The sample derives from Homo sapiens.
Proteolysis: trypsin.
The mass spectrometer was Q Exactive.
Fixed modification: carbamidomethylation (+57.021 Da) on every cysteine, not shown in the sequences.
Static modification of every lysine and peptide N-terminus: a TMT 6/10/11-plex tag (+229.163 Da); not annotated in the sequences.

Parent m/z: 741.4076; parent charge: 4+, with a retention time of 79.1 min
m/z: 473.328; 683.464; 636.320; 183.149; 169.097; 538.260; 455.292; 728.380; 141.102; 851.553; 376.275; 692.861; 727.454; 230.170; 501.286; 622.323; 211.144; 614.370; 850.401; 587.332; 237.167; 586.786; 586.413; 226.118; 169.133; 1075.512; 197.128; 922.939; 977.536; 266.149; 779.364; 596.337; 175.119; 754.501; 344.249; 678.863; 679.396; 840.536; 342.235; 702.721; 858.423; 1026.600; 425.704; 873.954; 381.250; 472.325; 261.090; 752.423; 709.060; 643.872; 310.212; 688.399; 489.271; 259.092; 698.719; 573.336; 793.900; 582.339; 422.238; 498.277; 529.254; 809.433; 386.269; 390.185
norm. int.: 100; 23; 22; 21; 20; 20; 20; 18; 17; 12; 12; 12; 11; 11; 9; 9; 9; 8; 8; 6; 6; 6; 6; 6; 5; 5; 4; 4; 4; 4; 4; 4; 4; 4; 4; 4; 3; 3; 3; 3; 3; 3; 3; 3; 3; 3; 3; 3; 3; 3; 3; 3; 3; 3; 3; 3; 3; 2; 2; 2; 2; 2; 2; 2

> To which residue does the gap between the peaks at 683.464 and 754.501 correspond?
It works out to 71.037, which fits alanine (A) (residue mass 71.037).

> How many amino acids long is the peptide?
Residue count: 23.

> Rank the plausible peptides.
#1 RS(+79.97)PEAPQPVIAMEEPAVPAPLPK, probability 90%

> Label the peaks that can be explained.
376.28,y1+ +K
473.33,y2+ +P
237.17,y2++
586.41,y3+ +L
683.46,y4+ +P
342.24,y4++
754.50,y5+ +A
851.55,y6+ +P
386.27,b1+ +R
779.36,b4+ +S(+79.97)PE
390.19,b4++
850.40,b5+ +A
425.70,b5++
1075.51,b7+ +PQ
538.26,b7++
586.79,b8++ +P
636.32,b9++ +V
692.86,b10++ +I
728.38,b11++ +A
793.90,b12++ +M
858.42,b13++ +E
922.94,b14++ +E
455.29,b2-H3PO4+
752.42,b5-H3PO4+
977.54,b7-H3PO4+
489.27,b7-H3PO4++
529.25,b7-H2O++
587.33,b9-H3PO4++
643.87,b10-H3PO4++
679.40,b11-H3PO4++
809.43,b13-H3PO4++
873.95,b14-H3PO4++
622.32,a3+
141.10,int AP-CO
169.10,int AP
169.13,int PV-CO
183.15,int PL-CO
197.13,int PV
211.14,int PL
226.12,int PQ
259.09,int EE
261.09,int ME
266.15,int PAP
310.21,int PVI
381.25,int PVIA
422.24,int PQPV
230.17,whole tag

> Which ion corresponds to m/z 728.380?
What appears at m/z 728.380 is b11++, namely the first 11 residues (RSPEAPQPVIA), charge 2+.

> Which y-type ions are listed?
y1, y2, y3, y4, y5 and y6.

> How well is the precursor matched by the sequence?
Taking 741.4024 as the calculated m/z, the error equals +7.0 ppm.